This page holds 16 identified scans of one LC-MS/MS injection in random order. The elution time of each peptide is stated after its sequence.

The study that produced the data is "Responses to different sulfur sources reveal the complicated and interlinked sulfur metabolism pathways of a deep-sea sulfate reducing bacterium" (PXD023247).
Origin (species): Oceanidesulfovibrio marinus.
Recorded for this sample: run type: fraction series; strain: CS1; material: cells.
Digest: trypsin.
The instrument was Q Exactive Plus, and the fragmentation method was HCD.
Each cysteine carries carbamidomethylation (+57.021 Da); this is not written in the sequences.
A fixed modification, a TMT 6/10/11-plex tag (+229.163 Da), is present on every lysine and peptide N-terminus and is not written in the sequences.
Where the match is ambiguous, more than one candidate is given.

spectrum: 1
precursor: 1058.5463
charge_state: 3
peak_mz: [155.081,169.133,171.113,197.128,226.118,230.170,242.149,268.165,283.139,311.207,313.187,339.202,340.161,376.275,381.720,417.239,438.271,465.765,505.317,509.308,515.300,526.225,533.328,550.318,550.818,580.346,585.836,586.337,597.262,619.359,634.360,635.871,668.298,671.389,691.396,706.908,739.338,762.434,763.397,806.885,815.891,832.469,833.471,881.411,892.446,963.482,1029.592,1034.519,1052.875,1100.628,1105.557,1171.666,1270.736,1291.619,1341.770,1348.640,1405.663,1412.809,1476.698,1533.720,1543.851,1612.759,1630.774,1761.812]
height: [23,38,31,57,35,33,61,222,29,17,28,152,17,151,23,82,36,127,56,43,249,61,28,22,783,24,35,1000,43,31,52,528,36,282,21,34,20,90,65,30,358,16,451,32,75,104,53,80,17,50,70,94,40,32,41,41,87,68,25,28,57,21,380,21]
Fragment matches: {"y1": 376.275, "y2": 505.317, "y3": 634.360, "y4": 763.397, "y5": 892.446, "y6": 963.482, "y7": 1034.519, "y8": 1105.557, "y10": 1291.619, "y11": 1348.640, "y12": 1405.663, "y13": 1476.698, "y14": 1533.720, "y15": 1630.774, "y15^2": 815.891, "y16": 1761.812, "y16^2": 881.411, "b3": 533.328, "b5": 691.396, "b6": 762.434, "b7": 833.471, "b9": 1029.592, "b10": 1100.628, "b11": 1171.666, "b12": 1270.736, "b13": 1341.770, "b14": 1412.809, "b15": 1543.851, "y15-18": 1612.759, "y15-18^2": 806.885, "p-17^3": 1052.875, "int. PGA": 226.118, "int. VAA": 242.149, "int. APV": 268.165, "int. PGAG": 283.139, "int. AAVA": 313.187, "int. AAPV": 339.202, "int. PGAGG": 340.161, "int. PVAAV": 438.271, "int. PVAAVA": 509.308, "cleaved tag": 230.170}
Proposed sequence: FGVSAAAPVAAVAAMPGAGGGEAAAEEEEK 0.99
RT (min): 48.7

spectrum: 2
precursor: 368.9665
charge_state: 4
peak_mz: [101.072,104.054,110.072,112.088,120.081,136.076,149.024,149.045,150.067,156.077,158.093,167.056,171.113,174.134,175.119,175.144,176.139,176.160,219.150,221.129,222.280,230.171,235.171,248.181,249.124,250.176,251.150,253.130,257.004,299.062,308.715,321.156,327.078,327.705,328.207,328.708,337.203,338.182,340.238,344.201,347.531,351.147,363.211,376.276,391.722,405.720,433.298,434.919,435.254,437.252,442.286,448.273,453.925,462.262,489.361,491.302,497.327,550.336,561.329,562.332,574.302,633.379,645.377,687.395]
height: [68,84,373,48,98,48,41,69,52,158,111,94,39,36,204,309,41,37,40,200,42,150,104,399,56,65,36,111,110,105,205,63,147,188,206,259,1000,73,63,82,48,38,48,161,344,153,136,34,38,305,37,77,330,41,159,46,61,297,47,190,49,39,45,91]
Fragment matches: {"y1": 175.119, "y2": 338.182, "y3": 437.252, "y4": 550.336, "y5^2": 344.201, "b5": 687.395, "b7^2": 462.262, "y1-17": 158.093, "y2-17": 321.156, "immonium H": 110.072, "immonium R-17": 112.088, "immonium Y": 136.076, "cleaved tag": 230.171}
Proposed sequence: LGAESVHIVYR 0.99
RT (min): 19.7

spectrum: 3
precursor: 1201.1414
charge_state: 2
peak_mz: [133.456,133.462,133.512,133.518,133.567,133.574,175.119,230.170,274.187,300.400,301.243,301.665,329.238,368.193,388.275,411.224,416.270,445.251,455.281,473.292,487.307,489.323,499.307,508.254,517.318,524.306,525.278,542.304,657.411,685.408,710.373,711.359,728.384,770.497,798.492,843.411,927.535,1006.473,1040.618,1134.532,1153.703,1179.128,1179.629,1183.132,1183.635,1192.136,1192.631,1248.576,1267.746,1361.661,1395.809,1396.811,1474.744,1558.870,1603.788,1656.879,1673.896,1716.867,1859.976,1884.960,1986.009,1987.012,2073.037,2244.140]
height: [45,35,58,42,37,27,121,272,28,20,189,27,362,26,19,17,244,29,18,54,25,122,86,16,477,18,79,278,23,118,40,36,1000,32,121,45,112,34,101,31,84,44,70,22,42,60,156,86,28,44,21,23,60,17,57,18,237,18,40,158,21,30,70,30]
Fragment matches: {"y1": 175.119, "y2": 274.187, "y4": 445.251, "y5": 542.304, "y6": 728.384, "y7": 843.411, "y8": 1006.473, "y9": 1134.532, "y10": 1248.576, "y11": 1361.661, "y12": 1474.744, "y13": 1603.788, "y14": 1716.867, "y16": 1884.960, "y17": 1986.009, "y18": 2073.037, "b1": 329.238, "b2": 416.270, "b3": 517.318, "b5": 685.408, "b6": 798.492, "b7": 927.535, "b8": 1040.618, "b9": 1153.703, "b10": 1267.746, "b11": 1395.809, "b12": 1558.870, "b13": 1673.896, "b14": 1859.976, "y5-17": 525.278, "y6-17": 711.359, "b3-18": 499.307, "b13-17": 1656.879, "a1": 301.243, "a2": 388.275, "a3": 489.323, "a5": 657.411, "a6": 770.497, "p-18^2": 1192.136, "p-17^2": 1192.631, "int. PGNV": 368.193, "int. PAIE": 411.224, "int. PAIEL": 524.306, "cleaved tag": 230.170, "b11 iso1": 1396.811, "y17 iso1": 1987.012}
Proposed sequence: VSTPAIELLNQYDWPGNVR 0.99
RT (min): 55.2

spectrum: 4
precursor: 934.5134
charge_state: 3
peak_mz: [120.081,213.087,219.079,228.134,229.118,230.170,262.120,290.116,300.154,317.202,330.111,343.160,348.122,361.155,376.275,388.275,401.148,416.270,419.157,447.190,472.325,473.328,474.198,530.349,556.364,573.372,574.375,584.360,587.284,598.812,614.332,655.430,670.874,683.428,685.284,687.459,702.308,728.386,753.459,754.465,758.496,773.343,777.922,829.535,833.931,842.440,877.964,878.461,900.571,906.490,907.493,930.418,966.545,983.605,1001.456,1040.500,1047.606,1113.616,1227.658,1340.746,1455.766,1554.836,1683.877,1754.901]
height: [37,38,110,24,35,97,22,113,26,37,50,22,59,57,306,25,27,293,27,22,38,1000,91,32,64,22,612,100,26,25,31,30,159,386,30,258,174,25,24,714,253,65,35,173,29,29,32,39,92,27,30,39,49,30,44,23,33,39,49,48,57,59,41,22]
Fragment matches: {"y1": 376.275, "y2": 473.328, "y3": 574.375, "y4": 687.459, "y5": 758.496, "y6": 829.535, "y7": 900.571, "y8": 1047.606, "b1": 317.202, "b2": 416.270, "b4": 584.360, "b5": 683.428, "b6": 754.465, "b8": 966.545, "b9": 1113.616, "b10": 1227.658, "b11": 1340.746, "b12": 1455.766, "b13": 1554.836, "b14": 1683.877, "b15": 1754.901, "y3-18": 556.364, "y8-64": 983.605, "a2": 388.275, "a5": 655.430, "int. PD": 213.087, "int. AM[+15.9949]": 219.079, "int. NL": 228.134, "int. LD": 229.118, "int. FN": 262.120, "int. AM[+15.9949]A": 290.116, "int. VEA": 300.154, "int. EAM[+15.9949]-18": 330.111, "int. NLD": 343.160, "int. EAM[+15.9949]": 348.122, "int. AM[+15.9949]AA": 361.155, "int. EAM[+15.9949]A": 419.157, "int. VEAM[+15.9949]": 447.190, "int. PDFN": 474.198, "int. PDFNL": 587.284, "int. PDFNLD": 702.308, "immonium F": 120.081, "cleaved tag": 230.170}
Proposed sequence: SVPAVAPDFNLDVEAM[+15.9949]AAAITPK 0.99
RT (min): 53.8

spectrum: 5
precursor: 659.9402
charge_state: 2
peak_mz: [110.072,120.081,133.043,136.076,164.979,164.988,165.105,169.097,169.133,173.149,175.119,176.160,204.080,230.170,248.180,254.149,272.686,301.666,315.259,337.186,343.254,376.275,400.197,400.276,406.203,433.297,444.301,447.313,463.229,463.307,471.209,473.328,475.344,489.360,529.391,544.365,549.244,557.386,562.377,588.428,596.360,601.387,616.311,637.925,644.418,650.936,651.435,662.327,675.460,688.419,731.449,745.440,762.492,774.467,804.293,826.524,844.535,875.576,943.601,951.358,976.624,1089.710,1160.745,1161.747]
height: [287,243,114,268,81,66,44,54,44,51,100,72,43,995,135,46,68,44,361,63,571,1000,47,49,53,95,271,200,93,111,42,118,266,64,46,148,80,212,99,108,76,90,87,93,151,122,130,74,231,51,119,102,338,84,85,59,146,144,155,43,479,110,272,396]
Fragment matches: {"y1": 376.275, "y2": 475.344, "y3": 588.428, "y4": 675.460, "y5": 762.492, "y6": 875.576, "y7": 976.624, "b1": 343.254, "b2": 444.301, "b3": 557.386, "b4": 644.418, "b5": 731.449, "b6": 844.535, "b7": 943.601, "b6-18": 826.524, "a1": 315.259, "a3": 529.391, "p-18^2": 650.936, "cleaved tag": 230.170, "p-18^2 iso1": 651.435}
Proposed sequence: ITLSSLVK 0.99
RT (min): 47.4

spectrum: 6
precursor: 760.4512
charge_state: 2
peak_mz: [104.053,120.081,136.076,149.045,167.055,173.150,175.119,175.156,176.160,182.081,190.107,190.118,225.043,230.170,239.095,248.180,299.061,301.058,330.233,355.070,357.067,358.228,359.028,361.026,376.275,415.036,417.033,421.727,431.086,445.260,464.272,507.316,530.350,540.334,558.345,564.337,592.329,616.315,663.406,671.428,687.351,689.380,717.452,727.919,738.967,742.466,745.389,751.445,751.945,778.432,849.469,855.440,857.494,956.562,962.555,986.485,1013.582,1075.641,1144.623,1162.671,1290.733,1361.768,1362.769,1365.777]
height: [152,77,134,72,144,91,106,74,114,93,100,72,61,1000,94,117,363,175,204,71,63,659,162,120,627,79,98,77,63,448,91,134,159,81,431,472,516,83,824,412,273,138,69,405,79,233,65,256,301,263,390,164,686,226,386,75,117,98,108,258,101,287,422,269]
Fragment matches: {"y1": 376.275, "y2": 507.316, "y3": 564.337, "y4": 663.406, "y5": 778.432, "y6": 849.469, "y7": 962.555, "y8": 1075.641, "y9": 1162.671, "b1": 358.228, "b2": 445.260, "b3": 558.345, "b4": 671.428, "b5": 742.466, "b6": 857.494, "b7": 956.562, "b8": 1013.582, "b9": 1144.623, "b3-18": 540.334, "a1": 330.233, "a3": 530.350, "p-18^2": 751.445, "immonium M": 104.053, "cleaved tag": 230.170, "p-18^2 iso1": 751.945}
Proposed sequence: QSILADVGMK 0.99
RT (min): 42.8

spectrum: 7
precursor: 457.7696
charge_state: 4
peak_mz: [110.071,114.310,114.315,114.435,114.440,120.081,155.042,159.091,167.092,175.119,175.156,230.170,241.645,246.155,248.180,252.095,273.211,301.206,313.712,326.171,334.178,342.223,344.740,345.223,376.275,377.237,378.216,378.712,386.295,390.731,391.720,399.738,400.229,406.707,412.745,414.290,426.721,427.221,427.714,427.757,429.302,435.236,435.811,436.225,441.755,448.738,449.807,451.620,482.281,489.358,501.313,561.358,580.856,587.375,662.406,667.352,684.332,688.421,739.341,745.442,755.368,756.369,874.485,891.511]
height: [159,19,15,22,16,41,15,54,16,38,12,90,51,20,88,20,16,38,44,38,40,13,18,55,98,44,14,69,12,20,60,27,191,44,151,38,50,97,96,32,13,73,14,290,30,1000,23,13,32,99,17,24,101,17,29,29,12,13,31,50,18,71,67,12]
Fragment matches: {"y1": 175.119, "y2": 246.155, "y3": 345.223, "y4": 482.281, "y4^2": 241.645, "b2^2": 344.740, "b4^2": 449.807, "b6^2": 580.856, "y5-17^2": 326.171, "immonium H": 110.071, "immonium F": 120.081, "immonium W": 159.091, "cleaved tag": 230.170}
Proposed sequence: KTPLFDWHVAR 0.90
RT (min): 36.4

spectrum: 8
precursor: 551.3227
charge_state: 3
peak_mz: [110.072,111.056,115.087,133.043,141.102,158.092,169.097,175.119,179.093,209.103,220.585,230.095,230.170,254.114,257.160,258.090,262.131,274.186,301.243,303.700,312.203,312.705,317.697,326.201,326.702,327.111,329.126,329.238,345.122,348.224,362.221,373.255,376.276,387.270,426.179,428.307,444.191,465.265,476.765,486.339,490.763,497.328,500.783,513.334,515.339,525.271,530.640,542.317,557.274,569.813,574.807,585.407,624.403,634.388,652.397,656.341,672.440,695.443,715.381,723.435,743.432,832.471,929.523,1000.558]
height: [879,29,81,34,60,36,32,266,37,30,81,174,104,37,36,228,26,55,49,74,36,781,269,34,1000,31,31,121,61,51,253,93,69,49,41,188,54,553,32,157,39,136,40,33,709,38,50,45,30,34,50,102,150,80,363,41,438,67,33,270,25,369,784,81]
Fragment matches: {"y1": 175.119, "y2": 274.186, "y3": 373.255, "y4": 486.339, "y5": 585.407, "y6": 672.440, "y7": 832.471, "y8": 929.523, "y8^2": 465.265, "y9": 1000.558, "y9^2": 500.783, "b1": 329.238, "b2": 428.307, "b3": 515.339, "b4": 652.397, "b4^2": 326.702, "b5": 723.435, "b5^2": 362.221, "b7^2": 490.763, "y1-17": 158.092, "y2-17": 257.160, "b3-18": 497.328, "b4-18": 634.388, "b4-18^2": 317.697, "b8-18^2": 525.271, "b9-18^2": 574.807, "a1": 301.243, "a4": 624.403, "a5": 695.443, "int. AP-28": 141.102, "int. AP": 169.097, "int. HA": 209.103, "int. PC-28": 230.095, "int. PC": 258.090, "int. PCS-18": 327.111, "int. APC": 329.126, "int. PCS": 345.122, "int. PCSV": 444.191, "int. PCSVL": 557.274, "int. PCSVLV": 656.341, "immonium H": 110.072, "immonium C(cam)": 133.043, "cleaved tag": 230.170}
Proposed sequence: VVSHAPCSVLVVR 0.99
RT (min): 29.2

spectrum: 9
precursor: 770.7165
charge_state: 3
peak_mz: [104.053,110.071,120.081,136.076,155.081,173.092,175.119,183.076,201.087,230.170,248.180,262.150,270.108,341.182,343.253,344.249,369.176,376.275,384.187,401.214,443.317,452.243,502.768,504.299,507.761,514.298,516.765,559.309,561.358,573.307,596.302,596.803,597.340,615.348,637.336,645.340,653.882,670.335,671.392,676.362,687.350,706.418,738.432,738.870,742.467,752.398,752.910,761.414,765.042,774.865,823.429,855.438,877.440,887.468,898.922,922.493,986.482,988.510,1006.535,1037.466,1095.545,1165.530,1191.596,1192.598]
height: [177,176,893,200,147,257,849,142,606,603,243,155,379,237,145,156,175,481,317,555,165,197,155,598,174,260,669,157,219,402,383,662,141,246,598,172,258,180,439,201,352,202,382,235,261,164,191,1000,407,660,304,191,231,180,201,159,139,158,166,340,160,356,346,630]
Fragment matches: {"y1": 175.119, "y3": 401.214, "y4": 514.298, "y5": 615.348, "y7": 877.440, "y8": 1037.466, "y9": 1165.530, "b6^2": 516.765, "b7^2": 573.307, "b8^2": 637.336, "b10^2": 774.865, "b12^2": 898.922, "y3-17": 384.187, "y5-18": 597.340, "b6-18^2": 507.761, "p-17^3": 765.042, "immonium F": 120.081, "cleaved tag": 230.170}
Proposed sequence: RWQCATIQCDFTLPER 0.99
RT (min): 37.1

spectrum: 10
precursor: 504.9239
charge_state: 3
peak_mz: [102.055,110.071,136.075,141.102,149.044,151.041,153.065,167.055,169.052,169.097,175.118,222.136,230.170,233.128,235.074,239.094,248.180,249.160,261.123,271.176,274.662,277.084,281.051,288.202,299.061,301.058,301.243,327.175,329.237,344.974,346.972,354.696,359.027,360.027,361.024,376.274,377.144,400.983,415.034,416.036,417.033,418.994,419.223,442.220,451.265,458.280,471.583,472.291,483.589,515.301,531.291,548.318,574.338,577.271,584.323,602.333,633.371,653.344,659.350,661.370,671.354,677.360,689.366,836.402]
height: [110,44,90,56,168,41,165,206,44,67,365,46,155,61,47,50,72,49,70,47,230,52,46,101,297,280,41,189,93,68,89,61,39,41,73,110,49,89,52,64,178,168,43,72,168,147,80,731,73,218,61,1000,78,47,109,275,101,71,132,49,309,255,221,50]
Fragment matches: {"y1": 175.118, "y2": 288.202, "y3": 451.265, "y4": 548.318, "y4^2": 274.662, "y5": 677.360, "b1": 329.237, "b2": 458.280, "b3": 515.301, "b4": 602.333, "b5": 689.366, "b6": 836.402, "y2-17": 271.176, "y4-17": 531.291, "y5-18": 659.350, "b4-18": 584.323, "b5-18": 671.354, "a1": 301.243, "a4": 574.338, "a5": 661.370, "p-64^3": 483.589, "int. PY-28": 233.128, "int. SM[+15.9949]": 235.074, "int. PY": 261.123, "int. M[+15.9949]E": 277.084, "immonium E": 102.055, "immonium Y": 136.075, "cleaved tag": 230.170}
Proposed sequence: VEGSSM[+15.9949]EPYIR 0.99
RT (min): 22.3

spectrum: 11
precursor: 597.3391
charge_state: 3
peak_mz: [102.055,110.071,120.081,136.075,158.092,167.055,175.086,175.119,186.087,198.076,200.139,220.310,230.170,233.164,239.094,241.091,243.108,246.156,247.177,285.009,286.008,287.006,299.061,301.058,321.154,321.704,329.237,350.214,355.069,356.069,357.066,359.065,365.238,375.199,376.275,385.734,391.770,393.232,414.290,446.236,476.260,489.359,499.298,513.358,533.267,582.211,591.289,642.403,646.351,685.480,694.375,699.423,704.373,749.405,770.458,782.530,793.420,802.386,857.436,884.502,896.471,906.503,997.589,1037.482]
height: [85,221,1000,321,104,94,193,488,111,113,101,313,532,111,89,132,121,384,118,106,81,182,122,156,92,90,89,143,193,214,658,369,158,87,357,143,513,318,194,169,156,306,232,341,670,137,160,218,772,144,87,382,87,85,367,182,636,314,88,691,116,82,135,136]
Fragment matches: {"y1": 175.119, "y2": 246.156, "y3": 375.199, "y4": 446.236, "y5": 533.267, "y6": 646.351, "y7": 793.420, "y8": 906.503, "b2": 414.290, "b3": 513.358, "b4": 642.403, "b5": 699.423, "b6": 770.458, "b7": 884.502, "b8": 997.589, "y1-17": 158.092, "int. AN": 186.087, "int. GAN": 243.108, "immonium E": 102.055, "immonium F": 120.081, "cleaved tag": 230.170}
Proposed sequence: AIVEGANLFLSAEAR 0.99
RT (min): 50.7

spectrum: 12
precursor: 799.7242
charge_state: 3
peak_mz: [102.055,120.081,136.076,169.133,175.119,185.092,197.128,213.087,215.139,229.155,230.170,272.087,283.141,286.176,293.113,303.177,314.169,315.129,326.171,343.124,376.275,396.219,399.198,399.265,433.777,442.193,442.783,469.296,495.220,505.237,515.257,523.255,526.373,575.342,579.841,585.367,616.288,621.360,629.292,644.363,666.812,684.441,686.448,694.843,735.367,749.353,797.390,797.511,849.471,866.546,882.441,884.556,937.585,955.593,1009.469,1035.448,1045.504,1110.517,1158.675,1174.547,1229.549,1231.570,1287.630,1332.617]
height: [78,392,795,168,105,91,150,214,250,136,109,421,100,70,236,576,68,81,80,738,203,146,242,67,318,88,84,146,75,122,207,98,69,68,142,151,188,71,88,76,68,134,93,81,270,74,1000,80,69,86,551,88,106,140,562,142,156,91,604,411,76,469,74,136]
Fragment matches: {"y1": 175.119, "y2": 303.177, "y4": 515.257, "y7": 797.390, "y7^2": 399.198, "y9": 1009.469, "y9^2": 505.237, "y10": 1110.517, "b3": 575.342, "b4": 735.367, "b5": 882.441, "b6": 1045.504, "b7": 1174.547, "b8": 1287.630, "y13-18^2": 749.353, "int. PD-28": 185.092, "int. LT-18": 197.128, "int. PD": 213.087, "int. LT": 215.139, "int. PAN": 283.141, "int. YE": 293.113, "int. PDPAN": 495.220, "immonium E": 102.055, "immonium F": 120.081, "immonium Y": 136.076, "cleaved tag": 230.170}
Proposed sequence: LMTCFYELTPDPANPDQR 0.90
RT (min): 50.8

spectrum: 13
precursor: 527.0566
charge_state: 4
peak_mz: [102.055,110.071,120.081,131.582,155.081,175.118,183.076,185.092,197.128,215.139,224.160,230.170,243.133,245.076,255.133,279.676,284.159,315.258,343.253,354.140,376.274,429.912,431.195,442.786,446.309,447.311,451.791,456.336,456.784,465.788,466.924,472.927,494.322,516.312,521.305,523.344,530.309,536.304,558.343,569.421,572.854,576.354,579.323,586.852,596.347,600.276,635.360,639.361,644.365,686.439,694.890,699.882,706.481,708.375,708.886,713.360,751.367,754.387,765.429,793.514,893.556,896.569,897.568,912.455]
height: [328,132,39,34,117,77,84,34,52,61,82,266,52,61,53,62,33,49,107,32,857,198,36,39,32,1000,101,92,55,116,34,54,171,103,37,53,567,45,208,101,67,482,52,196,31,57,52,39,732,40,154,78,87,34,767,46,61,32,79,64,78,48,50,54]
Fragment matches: {"y1": 376.274, "y2": 447.311, "y2^2": 224.160, "y3": 576.354, "b1": 343.253, "b2": 456.336, "b3": 569.421, "b4": 706.481, "b5": 793.514, "b6^2": 465.788, "b7^2": 530.309, "b8^2": 586.852, "b9^2": 644.365, "b9^3": 429.912, "b10^2": 708.886, "b10^3": 472.927, "b11^2": 765.429, "y3-18": 558.343, "y3-18^2": 279.676, "b6-18^2": 456.784, "b7-18^2": 521.305, "b9-18^2": 635.360, "b10-18^2": 699.882, "a1": 315.258, "int. EI-28": 215.139, "int. EI": 243.133, "int. DE": 245.076, "int. SHE": 354.140, "immonium E": 102.055, "immonium H": 110.071, "cleaved tag": 230.170}
Proposed sequence: LLLHSHEIDELEAK 0.99
RT (min): 36.6

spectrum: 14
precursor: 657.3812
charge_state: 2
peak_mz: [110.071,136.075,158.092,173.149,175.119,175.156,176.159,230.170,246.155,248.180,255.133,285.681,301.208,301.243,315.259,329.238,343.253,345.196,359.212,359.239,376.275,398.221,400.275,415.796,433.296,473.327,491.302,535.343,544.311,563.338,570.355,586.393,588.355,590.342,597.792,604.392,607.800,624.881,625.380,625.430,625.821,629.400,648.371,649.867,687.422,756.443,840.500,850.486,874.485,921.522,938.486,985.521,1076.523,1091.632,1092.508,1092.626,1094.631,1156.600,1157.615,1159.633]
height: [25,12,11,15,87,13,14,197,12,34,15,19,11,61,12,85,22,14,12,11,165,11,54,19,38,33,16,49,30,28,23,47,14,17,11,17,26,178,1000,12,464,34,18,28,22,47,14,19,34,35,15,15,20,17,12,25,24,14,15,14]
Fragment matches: {"y1": 376.275, "y2": 491.302, "y3": 604.392, "y6": 985.521, "b1": 329.238, "b2": 400.275, "b3": 563.338, "b6": 938.486, "y4-64": 687.422, "y5-64": 850.486, "y6-64": 921.522, "b6-64": 874.485, "a1": 301.243, "a3": 535.343, "p-64^2": 625.380, "p-18^2": 648.371, "immonium Y": 136.075, "cleaved tag": 230.170}
Proposed sequence: VAYM[+15.9949]LDK 0.99
RT (min): 30.3

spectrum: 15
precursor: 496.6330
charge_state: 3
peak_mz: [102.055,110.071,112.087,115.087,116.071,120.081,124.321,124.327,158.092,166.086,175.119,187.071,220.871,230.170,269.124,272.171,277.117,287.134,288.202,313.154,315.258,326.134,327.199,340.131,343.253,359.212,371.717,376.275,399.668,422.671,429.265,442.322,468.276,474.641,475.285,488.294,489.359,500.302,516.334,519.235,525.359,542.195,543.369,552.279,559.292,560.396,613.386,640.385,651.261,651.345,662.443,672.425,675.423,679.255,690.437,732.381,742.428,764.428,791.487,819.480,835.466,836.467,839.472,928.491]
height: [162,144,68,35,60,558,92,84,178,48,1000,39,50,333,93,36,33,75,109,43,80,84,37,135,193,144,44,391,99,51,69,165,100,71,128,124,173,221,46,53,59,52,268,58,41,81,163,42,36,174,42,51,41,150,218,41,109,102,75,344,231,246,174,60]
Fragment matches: {"y1": 376.275, "y2": 489.359, "y3": 560.396, "y4": 675.423, "b2": 429.265, "b3": 500.302, "b4": 613.386, "b5": 742.428, "b7": 928.491, "y3-17": 543.369, "immonium E": 102.055, "cleaved tag": 230.170}
Proposed sequence: QAALEADALK 0.99
RT (min): 31.9

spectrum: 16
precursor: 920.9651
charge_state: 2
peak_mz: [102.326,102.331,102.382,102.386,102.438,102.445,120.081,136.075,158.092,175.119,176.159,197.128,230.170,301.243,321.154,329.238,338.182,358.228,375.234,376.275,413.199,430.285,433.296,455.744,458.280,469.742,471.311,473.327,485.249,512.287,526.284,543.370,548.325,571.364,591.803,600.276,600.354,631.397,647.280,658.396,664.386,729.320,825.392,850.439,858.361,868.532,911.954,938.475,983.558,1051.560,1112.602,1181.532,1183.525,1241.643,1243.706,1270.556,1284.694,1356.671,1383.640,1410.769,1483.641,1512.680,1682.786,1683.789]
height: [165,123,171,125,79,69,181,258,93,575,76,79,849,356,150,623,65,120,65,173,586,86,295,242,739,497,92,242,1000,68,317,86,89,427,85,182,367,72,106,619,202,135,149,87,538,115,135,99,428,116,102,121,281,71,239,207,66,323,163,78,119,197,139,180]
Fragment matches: {"y1": 175.119, "y2": 338.182, "y3": 485.249, "y4": 600.276, "y5": 729.320, "y6": 858.361, "y9": 1183.525, "y10": 1270.556, "y11": 1383.640, "y12": 1512.680, "b1": 329.238, "b2": 458.280, "b3": 571.364, "b4": 658.396, "b6": 868.532, "b7": 983.558, "b8": 1112.602, "b9": 1241.643, "b10": 1356.671, "y1-17": 158.092, "y2-17": 321.154, "a1": 301.243, "a2": 430.285, "a3": 543.370, "p-18^2": 911.954, "int. SPLD": 413.199, "immonium F": 120.081, "immonium Y": 136.075, "cleaved tag": 230.170}
Proposed sequence: VELSPLDEEDFYR 0.99
RT (min): 45.6